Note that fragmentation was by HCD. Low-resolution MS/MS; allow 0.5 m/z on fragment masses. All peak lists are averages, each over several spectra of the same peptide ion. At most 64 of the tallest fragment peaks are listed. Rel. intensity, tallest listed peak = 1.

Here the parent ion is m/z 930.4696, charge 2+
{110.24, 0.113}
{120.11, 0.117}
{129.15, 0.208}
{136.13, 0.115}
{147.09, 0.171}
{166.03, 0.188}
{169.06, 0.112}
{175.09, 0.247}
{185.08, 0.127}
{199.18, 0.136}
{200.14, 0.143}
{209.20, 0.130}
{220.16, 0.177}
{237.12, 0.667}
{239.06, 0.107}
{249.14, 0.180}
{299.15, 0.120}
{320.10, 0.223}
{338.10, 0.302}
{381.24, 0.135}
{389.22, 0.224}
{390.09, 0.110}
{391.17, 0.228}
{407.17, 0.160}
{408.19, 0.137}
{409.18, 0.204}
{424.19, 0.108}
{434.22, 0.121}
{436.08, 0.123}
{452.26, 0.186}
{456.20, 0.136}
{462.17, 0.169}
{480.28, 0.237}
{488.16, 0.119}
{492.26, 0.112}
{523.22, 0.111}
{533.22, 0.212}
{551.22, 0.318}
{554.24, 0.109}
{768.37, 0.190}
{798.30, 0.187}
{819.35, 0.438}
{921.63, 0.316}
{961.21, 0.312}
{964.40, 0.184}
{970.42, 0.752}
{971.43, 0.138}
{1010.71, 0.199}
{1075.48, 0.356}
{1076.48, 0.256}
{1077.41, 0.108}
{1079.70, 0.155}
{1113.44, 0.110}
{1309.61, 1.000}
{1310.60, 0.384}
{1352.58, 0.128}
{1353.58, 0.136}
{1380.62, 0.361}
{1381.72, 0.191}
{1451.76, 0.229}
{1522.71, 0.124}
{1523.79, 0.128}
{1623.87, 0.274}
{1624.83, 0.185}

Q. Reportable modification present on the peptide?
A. No.

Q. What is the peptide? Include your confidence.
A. VHTAAAPVVTDLSEMYR
Certainty: 99%

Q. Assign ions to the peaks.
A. 175.09 [y1], 798.30 [y6], 1113.44 [y9], 1309.61 [y11], 1380.62 [y12], 1451.76 [y13], 1623.87 [y15], 237.12 [b2], 409.18 [b4], 480.28 [b5], 551.22 [b6], 391.17 [b4-H2O], 462.17 [b5-H2O], 533.22 [b6-H2O], 209.20 [a2], 381.24 [a4], 452.26 [a5], 523.22 [a6], 320.10 [b3-H2O or y2-H2O], 338.10 [y2 or b3], 1522.71 [y14 or b15], 921.63 [precursor-H2O++], 136.13 [Imm-Y], 1310.60 [y11 isotope], 1381.72 [y12 isotope], 1624.83 [y15 isotope]

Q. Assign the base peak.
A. m/z 1309.61 represents y11, namely the last 11 residues (PVVTDLSEMYR), charge 1+.

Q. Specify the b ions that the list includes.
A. b2, b4, b5 and b6.

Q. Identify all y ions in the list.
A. y1, y6, y9, y11, y12, y13 and y15.

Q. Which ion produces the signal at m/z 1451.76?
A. The peak at m/z 1451.76 is y13: the last 13 residues (AAPVVTDLSEMYR), charge 1+.